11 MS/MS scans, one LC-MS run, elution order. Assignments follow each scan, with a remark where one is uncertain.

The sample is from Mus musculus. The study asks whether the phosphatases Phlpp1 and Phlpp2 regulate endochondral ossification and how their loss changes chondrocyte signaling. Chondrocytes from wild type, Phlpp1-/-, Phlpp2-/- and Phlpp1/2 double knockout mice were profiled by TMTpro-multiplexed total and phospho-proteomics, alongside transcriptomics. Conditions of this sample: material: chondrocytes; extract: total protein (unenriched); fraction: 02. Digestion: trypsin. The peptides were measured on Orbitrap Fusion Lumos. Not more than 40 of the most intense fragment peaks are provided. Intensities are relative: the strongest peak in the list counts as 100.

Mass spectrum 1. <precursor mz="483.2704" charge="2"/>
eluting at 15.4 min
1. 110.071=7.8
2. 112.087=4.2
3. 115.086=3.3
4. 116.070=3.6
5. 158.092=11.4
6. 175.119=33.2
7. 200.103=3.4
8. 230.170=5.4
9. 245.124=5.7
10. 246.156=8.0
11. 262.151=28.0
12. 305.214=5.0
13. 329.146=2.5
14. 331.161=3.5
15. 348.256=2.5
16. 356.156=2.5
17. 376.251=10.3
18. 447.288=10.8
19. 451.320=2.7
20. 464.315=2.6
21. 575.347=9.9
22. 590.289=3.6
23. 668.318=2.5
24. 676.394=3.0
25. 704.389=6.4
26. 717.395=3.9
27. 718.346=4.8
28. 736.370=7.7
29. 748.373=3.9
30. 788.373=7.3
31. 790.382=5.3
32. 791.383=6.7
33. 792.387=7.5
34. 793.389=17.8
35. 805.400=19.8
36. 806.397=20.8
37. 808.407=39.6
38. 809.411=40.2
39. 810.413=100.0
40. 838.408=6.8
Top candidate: [TMTpro]-AASGEAR
Posterior probability: 30%
Fragment ions: 112.087: imm R-NH3, 158.092: y1-NH3, 175.119: y1, 246.156: y2, 305.214: tag ion, 348.256: a1, 376.251: b1, 447.288: b2, 590.289: y6

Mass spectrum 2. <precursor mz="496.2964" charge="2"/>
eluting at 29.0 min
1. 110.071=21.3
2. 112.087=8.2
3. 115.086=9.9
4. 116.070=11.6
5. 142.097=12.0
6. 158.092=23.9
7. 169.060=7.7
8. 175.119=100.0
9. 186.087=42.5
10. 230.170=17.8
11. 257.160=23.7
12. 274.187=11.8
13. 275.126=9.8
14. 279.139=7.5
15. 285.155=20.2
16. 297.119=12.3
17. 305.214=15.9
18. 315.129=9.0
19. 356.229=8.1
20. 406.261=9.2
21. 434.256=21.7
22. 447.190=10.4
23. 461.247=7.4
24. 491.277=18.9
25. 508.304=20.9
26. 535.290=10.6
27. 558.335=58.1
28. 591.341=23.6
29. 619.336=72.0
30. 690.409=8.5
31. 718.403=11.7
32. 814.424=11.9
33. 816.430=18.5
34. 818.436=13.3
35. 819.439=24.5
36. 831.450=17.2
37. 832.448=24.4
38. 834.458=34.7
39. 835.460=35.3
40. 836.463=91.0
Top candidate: [TMTpro]-EGVGAVR
Posterior probability: 30%
Fragment ions: 112.087: imm R-NH3, 158.092: y1-NH3, 175.119: y1, 257.160: y2-NH3, 274.187: y2, 285.155: internal GVGA, 305.214: tag ion, 406.261: a1, 434.256: b1, 491.277: b2, 558.335: y6, 690.409: a5, 718.403: b5

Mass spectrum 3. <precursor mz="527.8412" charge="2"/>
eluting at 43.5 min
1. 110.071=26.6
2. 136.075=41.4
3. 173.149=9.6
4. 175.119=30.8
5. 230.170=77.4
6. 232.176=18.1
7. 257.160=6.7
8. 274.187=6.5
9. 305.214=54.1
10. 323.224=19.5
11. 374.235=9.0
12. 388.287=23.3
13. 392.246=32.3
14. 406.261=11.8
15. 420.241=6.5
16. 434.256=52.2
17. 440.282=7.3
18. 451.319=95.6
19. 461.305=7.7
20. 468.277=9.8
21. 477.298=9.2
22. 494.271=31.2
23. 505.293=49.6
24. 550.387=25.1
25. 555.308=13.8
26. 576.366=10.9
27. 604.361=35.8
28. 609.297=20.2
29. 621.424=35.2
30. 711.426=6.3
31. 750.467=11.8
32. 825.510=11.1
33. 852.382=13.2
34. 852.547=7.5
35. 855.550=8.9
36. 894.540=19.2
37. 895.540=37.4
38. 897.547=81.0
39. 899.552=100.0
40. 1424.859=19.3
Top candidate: no confident match

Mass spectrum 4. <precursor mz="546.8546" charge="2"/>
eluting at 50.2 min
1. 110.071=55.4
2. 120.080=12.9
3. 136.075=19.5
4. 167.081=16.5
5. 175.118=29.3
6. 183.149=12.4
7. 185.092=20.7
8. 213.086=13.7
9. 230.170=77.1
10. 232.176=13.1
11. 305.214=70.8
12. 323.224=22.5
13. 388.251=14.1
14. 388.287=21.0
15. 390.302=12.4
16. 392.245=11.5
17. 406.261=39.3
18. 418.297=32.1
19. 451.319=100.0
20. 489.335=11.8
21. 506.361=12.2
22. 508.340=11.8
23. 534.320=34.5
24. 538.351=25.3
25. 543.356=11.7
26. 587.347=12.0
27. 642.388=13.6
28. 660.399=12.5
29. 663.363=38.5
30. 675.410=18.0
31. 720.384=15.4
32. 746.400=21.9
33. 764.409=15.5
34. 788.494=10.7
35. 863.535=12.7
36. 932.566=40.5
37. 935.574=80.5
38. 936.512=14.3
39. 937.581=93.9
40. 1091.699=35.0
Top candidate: unidentified

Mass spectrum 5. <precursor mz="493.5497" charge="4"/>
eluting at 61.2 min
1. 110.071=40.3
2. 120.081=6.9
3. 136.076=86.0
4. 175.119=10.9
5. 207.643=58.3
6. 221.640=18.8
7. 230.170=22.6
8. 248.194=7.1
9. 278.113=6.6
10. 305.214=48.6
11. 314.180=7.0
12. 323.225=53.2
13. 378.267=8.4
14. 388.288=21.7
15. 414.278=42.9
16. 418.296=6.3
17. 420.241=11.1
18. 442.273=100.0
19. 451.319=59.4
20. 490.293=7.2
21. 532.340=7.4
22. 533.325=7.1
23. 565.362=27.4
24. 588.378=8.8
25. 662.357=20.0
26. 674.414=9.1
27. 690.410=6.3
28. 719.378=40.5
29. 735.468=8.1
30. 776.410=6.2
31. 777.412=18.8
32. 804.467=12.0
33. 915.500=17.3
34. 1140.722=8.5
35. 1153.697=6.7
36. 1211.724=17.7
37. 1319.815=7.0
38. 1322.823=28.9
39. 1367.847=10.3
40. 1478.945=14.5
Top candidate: no reliable match

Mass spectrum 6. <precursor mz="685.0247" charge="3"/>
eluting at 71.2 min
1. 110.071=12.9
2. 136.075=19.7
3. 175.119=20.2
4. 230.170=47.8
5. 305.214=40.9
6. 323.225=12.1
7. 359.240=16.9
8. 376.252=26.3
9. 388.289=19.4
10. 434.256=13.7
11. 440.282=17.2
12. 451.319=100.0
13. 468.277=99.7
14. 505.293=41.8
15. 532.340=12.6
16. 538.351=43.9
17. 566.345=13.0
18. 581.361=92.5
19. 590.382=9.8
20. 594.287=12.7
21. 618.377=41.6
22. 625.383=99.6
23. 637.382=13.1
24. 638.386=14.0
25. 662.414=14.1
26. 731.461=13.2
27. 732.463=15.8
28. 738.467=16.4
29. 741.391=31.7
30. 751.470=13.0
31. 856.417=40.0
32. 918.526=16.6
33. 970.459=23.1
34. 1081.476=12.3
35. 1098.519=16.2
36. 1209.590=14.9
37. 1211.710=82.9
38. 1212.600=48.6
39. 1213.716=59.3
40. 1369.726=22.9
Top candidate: not identified

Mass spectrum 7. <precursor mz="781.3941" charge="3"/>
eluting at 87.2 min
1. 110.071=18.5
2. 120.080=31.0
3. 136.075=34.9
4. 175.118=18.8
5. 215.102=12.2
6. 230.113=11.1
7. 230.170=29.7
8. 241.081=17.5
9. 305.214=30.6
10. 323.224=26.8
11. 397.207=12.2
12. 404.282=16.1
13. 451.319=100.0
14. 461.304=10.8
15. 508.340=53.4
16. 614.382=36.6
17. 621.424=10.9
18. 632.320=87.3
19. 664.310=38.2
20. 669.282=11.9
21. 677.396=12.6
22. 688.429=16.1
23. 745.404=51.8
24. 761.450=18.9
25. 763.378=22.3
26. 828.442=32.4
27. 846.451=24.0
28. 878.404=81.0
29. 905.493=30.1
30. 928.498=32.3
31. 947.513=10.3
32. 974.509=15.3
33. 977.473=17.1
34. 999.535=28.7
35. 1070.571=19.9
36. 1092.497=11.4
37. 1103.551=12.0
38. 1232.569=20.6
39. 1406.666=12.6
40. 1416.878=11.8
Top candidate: no peptide assigned

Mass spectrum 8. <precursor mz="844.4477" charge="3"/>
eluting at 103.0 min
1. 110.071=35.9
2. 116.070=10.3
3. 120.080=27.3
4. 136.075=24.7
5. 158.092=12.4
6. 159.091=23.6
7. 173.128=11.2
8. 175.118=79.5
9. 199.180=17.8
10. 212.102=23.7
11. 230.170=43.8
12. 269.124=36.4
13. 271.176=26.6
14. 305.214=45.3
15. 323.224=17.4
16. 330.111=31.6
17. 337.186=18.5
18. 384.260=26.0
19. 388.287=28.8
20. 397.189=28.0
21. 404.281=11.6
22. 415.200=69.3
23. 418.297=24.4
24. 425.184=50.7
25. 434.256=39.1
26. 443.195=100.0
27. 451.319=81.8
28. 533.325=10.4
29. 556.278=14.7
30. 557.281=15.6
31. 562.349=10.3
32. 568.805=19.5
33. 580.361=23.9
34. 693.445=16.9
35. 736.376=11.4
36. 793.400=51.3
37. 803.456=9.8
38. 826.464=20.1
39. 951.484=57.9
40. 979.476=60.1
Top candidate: [TMTpro]-ETGSGGWPNGLTVDYLEK[TMTpro]
Posterior probability: 90%
Matched intensity: 38%; Taxon: Mus musculus; Order taken from the database: T2-G5, P8-Y15
Fragment ions: 136.075: imm Y, 159.091: imm W, 269.124: internal PNG, 305.214: tag ion, 434.256: b1, 451.319: y1, 562.349: y2-H2O, 580.361: y2, 693.445: y3, 736.376: b5, 793.400: b6, 951.484: a7, 979.476: b7

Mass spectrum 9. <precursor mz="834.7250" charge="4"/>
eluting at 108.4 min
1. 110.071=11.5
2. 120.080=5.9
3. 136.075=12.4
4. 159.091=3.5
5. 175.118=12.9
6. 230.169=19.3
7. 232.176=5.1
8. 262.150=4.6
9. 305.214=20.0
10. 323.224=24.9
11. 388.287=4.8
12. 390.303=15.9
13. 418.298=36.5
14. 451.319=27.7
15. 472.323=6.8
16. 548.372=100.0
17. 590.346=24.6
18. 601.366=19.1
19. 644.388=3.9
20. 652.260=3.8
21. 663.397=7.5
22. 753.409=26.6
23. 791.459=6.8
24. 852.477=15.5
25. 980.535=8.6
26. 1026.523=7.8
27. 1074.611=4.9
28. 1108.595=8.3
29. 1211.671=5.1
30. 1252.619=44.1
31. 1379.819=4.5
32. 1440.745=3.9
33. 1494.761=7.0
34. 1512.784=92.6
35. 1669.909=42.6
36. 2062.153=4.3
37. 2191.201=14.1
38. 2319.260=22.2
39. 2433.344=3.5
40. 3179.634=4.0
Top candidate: no peptide assigned
Part of the spectrum fits: [TMTpro]-LPEFYDEALLR [z=2] - 175.118: y1, 472.323: y4, 601.366: y5, 791.459: b4, 1026.523: y8, 1252.619: y10

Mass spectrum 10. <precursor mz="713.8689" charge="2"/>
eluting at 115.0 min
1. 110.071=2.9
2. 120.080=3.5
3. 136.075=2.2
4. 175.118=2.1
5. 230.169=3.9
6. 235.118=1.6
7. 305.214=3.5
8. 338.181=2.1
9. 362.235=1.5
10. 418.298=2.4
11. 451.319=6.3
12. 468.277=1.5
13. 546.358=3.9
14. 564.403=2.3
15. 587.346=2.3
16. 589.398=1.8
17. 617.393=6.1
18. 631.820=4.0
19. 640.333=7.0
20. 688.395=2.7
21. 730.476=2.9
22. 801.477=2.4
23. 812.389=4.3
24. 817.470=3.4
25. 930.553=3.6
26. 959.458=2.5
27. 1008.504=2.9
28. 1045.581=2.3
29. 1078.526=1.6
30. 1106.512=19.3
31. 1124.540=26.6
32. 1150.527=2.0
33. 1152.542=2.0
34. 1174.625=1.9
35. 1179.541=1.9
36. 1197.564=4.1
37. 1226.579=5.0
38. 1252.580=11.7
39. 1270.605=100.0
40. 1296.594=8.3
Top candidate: no confident match
Part of the spectrum fits: [TMTpro]-LAGALPHEDLPFWLVR [z=3] - 175.118: y1, 546.358: b3, 617.393: b4, 730.476: b5, 817.470: y6, 930.553: y7, 1045.581: y8, 1174.625: y9

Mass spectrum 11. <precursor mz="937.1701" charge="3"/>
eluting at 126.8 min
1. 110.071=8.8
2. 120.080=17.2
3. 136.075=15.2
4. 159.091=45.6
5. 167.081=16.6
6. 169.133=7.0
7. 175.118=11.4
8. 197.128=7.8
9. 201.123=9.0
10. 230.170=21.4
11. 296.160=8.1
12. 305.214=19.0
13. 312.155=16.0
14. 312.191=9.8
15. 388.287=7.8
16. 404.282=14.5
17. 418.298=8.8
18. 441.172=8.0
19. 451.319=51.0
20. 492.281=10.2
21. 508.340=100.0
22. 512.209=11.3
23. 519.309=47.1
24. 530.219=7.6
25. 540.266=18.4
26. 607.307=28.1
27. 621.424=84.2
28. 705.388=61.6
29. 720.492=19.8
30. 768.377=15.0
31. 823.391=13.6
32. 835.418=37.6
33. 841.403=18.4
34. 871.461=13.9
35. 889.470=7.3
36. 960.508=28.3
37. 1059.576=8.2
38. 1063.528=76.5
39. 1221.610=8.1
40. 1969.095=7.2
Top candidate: no confident match